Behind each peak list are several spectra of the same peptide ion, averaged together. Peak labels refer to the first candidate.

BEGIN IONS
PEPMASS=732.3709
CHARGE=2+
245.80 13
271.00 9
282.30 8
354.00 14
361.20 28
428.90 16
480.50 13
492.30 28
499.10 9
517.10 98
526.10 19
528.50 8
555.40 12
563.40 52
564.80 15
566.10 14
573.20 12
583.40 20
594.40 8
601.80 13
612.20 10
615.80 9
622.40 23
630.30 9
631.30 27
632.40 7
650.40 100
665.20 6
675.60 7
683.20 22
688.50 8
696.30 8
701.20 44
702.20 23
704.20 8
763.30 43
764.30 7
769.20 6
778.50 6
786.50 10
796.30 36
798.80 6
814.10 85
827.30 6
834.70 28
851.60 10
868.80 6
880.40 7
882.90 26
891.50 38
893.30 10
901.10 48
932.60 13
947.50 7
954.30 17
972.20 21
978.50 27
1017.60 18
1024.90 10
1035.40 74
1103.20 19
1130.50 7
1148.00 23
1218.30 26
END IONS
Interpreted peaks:
ion	m/z
y3	361.20
y4	492.30
b6-H2O	555.40
y5	563.40
b6	573.20
b7-H2O	612.20
b7	630.30
y13++	631.30
y6	650.40
b8-H2O	683.20
b8	701.20
b8 13C	702.20
y7	763.30
y7 13C	764.30
b9-H2O	796.30
y9	891.50
b11-H2O	954.30
y10	978.50
y11	1035.40
y12-H2O	1130.50
Peptide call: AMILGSGALSAMDAR 99%
PTMs: none
Chemical formula: C60H106N18O20S2
Intensity explained: 45%
From protein: Lysophospholipase 1 (plb1, P78854)
Protein positions: 125-139
Species: Schizosaccharomyces pombe

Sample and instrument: Sample source (organism): Schizosaccharomyces pombe. Fragmentation was carried out by CID. Fragment m/z values are accurate only to about 0.5.